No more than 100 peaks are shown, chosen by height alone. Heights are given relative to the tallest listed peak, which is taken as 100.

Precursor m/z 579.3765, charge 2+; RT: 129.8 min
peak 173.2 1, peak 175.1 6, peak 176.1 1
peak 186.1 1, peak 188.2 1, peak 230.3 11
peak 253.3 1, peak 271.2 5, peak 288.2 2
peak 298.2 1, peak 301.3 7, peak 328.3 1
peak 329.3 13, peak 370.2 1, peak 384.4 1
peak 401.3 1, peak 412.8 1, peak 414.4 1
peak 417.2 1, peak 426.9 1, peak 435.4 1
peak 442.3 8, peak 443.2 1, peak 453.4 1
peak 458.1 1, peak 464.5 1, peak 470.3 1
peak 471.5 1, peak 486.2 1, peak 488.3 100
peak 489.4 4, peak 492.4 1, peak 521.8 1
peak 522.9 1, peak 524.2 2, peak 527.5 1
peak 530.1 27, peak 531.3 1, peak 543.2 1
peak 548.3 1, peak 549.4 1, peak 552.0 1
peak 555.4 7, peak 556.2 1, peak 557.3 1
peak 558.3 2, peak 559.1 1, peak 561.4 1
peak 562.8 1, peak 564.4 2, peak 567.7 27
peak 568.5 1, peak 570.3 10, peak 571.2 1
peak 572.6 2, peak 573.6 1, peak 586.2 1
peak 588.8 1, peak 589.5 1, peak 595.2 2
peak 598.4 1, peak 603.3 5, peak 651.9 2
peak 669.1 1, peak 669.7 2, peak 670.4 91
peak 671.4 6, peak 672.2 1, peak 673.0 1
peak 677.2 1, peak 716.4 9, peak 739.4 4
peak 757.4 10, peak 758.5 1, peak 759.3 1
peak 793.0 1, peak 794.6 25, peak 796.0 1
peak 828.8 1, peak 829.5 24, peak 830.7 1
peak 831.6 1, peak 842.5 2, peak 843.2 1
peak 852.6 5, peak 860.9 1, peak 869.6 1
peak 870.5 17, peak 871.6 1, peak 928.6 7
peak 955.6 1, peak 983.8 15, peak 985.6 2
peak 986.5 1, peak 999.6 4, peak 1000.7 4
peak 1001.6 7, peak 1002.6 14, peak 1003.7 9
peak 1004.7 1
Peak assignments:
* 175.1 = y1
* 271.2 = y2-NH3
* 288.2 = y2
* 301.3 = a1
* 329.3 = b1
* 442.3 = b2
* 443.2 = b2 13C
* 488.3 = y4
* 489.4 = y4 13C
* 555.4 = b3
* 556.2 = b3 13C
* 570.3 = p-H2O 2+
* 603.3 = y5
* 670.4 = b4
* 671.4 = b4 13C
* 716.4 = y6
* 739.4 = b5-H2O
* 757.4 = b5
* 758.5 = b5 13C
* 829.5 = y7
* 852.6 = b6-H2O
* 870.5 = b6
* 871.6 = b6 13C
* 983.8 = b7
Putative peptide: [TMT6plex]-VLLDSILR (prob. 99%)
Elemental formula: C50[13C]4H97N12[15N]O14
Theoretical neutral mass: 1156.7382 Da
Mass error: +0.2 ppm
Bond coverage: 7 of 7

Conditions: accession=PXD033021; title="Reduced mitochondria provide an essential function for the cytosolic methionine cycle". Organism(s): Paratrimastix pyriformis. Conditions of this sample: material: cells; tmt channels: differential centrifugation subcellular fractions (LOPIT). The sample was digested using trypsin. Data were collected with CID fragmentation on Orbitrap Fusion. Fragment m/z values are accurate only to about 0.5.